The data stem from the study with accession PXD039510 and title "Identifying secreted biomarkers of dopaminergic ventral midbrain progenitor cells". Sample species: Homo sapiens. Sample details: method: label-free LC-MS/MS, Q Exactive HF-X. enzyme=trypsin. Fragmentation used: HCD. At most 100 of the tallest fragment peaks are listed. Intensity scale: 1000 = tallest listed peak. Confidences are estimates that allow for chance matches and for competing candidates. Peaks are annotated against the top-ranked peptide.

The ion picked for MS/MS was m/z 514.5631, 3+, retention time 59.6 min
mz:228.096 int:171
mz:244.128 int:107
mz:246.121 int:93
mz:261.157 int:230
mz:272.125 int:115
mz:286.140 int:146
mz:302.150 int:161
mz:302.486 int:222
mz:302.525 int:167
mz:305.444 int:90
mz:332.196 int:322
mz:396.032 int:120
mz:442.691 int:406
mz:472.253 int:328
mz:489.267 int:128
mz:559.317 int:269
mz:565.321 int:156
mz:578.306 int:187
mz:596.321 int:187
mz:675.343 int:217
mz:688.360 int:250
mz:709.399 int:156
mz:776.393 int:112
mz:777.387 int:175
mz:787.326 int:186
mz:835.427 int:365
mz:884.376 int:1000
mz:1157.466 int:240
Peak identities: {"VDG internal": 272.125, "b3": 286.140, "y6(2+)": 442.691, "y5": 787.326, "y6": 884.376, "y9": 1157.466}
Match: DAVVDGTPC(cys)YQVR
Confidence in the match: 40%
Neutral mass: 1540.667 Da